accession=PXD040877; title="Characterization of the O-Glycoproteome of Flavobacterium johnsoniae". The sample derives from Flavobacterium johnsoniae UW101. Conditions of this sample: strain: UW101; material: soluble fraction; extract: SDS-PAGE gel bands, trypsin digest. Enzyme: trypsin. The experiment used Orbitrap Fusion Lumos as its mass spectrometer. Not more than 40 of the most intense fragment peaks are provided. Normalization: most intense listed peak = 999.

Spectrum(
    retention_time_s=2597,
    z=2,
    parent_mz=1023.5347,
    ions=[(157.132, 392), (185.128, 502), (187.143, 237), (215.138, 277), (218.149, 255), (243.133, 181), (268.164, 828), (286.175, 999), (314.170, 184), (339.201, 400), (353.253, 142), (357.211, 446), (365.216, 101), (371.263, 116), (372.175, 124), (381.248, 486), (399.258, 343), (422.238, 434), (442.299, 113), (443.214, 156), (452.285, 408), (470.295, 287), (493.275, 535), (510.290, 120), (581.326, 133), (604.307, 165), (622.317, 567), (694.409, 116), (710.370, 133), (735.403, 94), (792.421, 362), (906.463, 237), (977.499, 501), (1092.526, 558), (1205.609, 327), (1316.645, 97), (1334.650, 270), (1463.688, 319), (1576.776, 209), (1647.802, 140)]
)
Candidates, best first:
- AITIALEEIDANGIEAGFAK 99%
Modifications: none
Elemental formula: C91H148N22O31
Calculated mass: 2045.0681 Da
Error: -6.5 ppm
Matched intensity: 89%
Protein: Tagaturonate reductase (Fjoh_4259, A5FC00)
Neutral mass: 2045.055 Da
Order not shown by the fragments: A1-I2, A19-K20
What each peak is: a2 = 157.132, b2 = 185.128, IT-CO internal = 187.143, IT internal = 215.138, y2 = 218.149, LE internal = 243.133, b3-H2O = 268.164, b3 = 286.175, ALE internal = 314.170, y3 = 365.216, a4 = 371.263, LEE internal = 372.175, b4-H2O = 381.248, b4 = 399.258, y4 = 422.238, a5 = 442.299, ALEE internal = 443.214, b5-H2O = 452.285, b5 = 470.295, y5 = 493.275, y6-H2O = 604.307, y6 = 622.317, b7-H2O = 694.409, y7 = 735.403, y8 = 792.421, y9 = 906.463, y10 = 977.499, y11 = 1092.526, y12 = 1205.609, y13-H2O = 1316.645, y13 = 1334.650, y14 = 1463.688, y15 = 1576.776, y16 = 1647.802